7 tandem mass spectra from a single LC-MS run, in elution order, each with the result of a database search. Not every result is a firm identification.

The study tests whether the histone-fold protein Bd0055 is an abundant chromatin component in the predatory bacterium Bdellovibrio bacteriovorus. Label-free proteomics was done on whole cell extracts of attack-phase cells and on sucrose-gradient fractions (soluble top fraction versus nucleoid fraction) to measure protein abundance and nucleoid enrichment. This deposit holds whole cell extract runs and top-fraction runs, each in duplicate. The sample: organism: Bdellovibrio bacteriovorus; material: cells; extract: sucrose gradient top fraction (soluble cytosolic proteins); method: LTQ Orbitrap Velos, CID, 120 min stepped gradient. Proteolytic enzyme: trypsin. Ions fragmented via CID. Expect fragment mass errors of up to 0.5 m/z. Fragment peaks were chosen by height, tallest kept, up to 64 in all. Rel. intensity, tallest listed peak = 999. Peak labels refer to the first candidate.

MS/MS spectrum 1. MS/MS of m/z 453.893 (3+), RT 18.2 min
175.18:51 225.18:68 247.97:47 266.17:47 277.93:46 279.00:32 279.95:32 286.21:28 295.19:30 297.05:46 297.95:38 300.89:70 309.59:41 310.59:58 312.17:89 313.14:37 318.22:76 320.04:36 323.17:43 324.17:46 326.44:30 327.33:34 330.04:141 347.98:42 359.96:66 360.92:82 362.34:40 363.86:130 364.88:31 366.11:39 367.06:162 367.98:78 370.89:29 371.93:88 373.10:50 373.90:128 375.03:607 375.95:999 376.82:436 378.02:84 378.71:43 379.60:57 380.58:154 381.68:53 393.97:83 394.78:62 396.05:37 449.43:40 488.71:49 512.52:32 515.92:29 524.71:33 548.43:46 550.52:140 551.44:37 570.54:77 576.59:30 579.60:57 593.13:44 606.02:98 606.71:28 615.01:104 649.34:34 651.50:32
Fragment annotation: [(175.18, "y1"), (312.17, "y2"), (548.43, "y4"), (550.52, "y8²⁺"), (606.02, "y9-H2O²⁺"), (615.01, "y9²⁺"), (649.34, "y5")]
Best candidate: MEK[Carbamidomethyl]HQTVHHR (doubtful, 25%); or MEKH[Carbamidomethyl]QTVHHR (doubtful, 10%)

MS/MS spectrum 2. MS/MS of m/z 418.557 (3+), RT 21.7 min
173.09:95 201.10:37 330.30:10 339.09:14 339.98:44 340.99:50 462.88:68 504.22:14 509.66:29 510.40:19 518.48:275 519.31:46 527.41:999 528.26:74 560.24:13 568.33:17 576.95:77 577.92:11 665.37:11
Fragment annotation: [(173.09, "a2"), (201.10, "b2"), (462.88, "y7²⁺"), (518.48, "y8-H2O²⁺"), (527.41, "y8²⁺"), (576.95, "y9²⁺")]
Best candidate: TVENHIK[Carbamidomethyl]NNK (doubtful, 35%)

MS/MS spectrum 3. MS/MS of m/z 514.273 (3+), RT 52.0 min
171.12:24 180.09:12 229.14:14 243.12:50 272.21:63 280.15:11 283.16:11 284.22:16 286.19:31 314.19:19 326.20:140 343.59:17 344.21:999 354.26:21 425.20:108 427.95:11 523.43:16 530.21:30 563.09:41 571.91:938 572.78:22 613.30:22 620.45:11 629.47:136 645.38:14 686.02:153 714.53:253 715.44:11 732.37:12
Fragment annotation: [(171.12, "b2"), (284.22, "b3"), (530.21, "y4"), (571.91, "y9²⁺"), (629.47, "y10²⁺"), (686.02, "y11²⁺"), (714.53, "y12²⁺"), (732.37, "y6")]
Best candidate: LGIDPK[Carbamidomethyl]QSDQQVR (leaning, 70%)

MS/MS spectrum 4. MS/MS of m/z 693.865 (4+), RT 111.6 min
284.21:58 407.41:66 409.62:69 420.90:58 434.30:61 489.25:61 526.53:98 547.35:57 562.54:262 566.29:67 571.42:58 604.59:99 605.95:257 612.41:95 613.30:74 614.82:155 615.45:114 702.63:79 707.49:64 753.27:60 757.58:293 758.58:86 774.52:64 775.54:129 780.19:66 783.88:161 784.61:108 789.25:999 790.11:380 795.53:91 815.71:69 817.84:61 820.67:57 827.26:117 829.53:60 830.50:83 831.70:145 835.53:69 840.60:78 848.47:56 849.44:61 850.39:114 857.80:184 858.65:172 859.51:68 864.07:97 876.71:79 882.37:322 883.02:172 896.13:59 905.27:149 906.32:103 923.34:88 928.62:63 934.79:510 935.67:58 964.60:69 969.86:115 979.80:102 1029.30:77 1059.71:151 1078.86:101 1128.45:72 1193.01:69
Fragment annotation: [(407.41, "y3"), (526.53, "y13³⁺"), (547.35, "y8²⁺"), (707.49, "y5"), (783.88, "b14²⁺"), (789.25, "y13²⁺"), (795.53, "y20³⁺"), (827.26, "b21³⁺"), (831.70, "b15-H2O²⁺"), (835.53, "y6"), (840.60, "b15²⁺"), (857.80, "y14²⁺"), (882.37, "y22³⁺"), (905.27, "b16²⁺"), (923.34, "y15²⁺"), (928.62, "b8"), (964.60, "y7"), (969.86, "b17²⁺"), (979.80, "y16²⁺"), (1029.30, "y17²⁺"), (1059.71, "b9"), (1078.86, "y18²⁺")]
Best candidate: KPYEVVVLMHPDASLEEQK[Carbamidomethyl]DLFK (leaning, 65%); or KPYEVVVLMHPDASLEEQKD[Carbamidomethyl]LFK (doubtful, 5%)

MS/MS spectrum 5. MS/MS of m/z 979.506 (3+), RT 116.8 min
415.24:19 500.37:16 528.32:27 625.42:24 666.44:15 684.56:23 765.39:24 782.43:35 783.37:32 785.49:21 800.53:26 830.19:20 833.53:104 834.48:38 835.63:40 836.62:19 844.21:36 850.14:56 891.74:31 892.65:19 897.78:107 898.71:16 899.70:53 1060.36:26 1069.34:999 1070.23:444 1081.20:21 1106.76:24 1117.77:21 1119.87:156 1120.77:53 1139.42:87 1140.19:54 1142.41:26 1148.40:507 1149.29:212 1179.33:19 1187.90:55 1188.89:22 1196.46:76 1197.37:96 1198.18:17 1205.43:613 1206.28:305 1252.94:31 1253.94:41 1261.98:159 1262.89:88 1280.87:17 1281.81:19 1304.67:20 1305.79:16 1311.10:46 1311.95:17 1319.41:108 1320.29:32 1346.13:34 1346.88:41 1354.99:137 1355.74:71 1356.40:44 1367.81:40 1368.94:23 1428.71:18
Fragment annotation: [(625.42, "b6-NH3"), (782.43, "b8-H2O"), (800.53, "b8"), (833.53, "y8"), (834.48, "y8+i"), (850.14, "y15²⁺"), (897.78, "y25-H2O³⁺ or b9"), (899.70, "y16²⁺"), (1069.34, "y19²⁺"), (1081.20, "b20²⁺"), (1117.77, "y10"), (1119.87, "y20²⁺"), (1139.42, "b11 or y21-H2O²⁺"), (1148.40, "y21²⁺"), (1205.43, "y22²⁺"), (1261.98, "y23²⁺"), (1319.41, "y24²⁺"), (1354.99, "y25²⁺")]
Best candidate: VEADLNGTPIEVETTSYK[Carbamidomethyl]VGMVNTLAK (leaning, 70%)

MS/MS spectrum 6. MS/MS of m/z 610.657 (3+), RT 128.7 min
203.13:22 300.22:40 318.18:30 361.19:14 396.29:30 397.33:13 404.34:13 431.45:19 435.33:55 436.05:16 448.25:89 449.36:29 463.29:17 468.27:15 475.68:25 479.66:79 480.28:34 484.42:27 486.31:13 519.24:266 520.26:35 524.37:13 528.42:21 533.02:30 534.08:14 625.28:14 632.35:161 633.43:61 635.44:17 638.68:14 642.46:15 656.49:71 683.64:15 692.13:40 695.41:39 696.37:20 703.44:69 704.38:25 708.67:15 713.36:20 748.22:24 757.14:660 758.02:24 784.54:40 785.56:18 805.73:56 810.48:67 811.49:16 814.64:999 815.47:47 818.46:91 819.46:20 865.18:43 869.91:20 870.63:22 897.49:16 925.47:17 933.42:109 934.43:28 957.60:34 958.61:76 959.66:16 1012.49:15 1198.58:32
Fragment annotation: [(203.13, "b2"), (318.18, "b3"), (448.25, "y4"), (519.24, "y5"), (520.26, "y5+i"), (632.35, "y6"), (633.43, "y6+i"), (656.49, "b12²⁺"), (695.41, "b6-H2O"), (703.44, "y7"), (704.38, "y7+i"), (757.14, "y14²⁺"), (784.54, "b7"), (785.56, "b7+i"), (814.64, "y15²⁺"), (818.46, "y8"), (819.46, "y8+i"), (865.18, "y16²⁺"), (897.49, "b8"), (933.42, "y9"), (934.43, "y9+i"), (1012.49, "b9"), (1198.58, "b11")]
Best candidate: TTDPLK[Carbamidomethyl]ALDDAIASVDK (fairly confident, 90%)

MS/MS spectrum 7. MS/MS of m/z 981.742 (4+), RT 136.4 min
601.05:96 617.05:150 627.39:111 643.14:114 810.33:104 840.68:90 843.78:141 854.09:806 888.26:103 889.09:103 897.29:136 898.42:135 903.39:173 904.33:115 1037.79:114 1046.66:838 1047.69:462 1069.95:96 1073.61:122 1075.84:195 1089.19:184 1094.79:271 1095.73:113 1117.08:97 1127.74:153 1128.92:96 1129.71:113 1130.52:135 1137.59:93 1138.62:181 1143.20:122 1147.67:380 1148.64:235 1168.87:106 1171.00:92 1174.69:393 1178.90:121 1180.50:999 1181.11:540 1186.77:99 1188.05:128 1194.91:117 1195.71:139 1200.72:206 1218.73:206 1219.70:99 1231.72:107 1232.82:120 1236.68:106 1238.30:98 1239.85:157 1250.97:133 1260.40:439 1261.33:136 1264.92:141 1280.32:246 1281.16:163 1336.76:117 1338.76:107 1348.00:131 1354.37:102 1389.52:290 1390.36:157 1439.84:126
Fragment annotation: [(617.05, "b10²⁺"), (843.78, "b14²⁺"), (854.09, "b22³⁺"), (1046.66, "y10"), (1047.69, "y10+i"), (1094.79, "b18²⁺ or y30³⁺"), (1147.67, "y11"), (1148.64, "y11+i"), (1180.50, "b31³⁺"), (1188.05, "b20²⁺"), (1200.72, "y12-H2O"), (1218.73, "y12"), (1219.70, "y12+i"), (1232.82, "b10"), (1260.40, "b34³⁺"), (1280.32, "b22²⁺"), (1389.52, "b24²⁺"), (1439.84, "b25²⁺")]
Best candidate: LEK[Carboxymethyl]VDPELHIPENIEEMLSVNAFATPTFDAEPAAK (doubtful, 30%)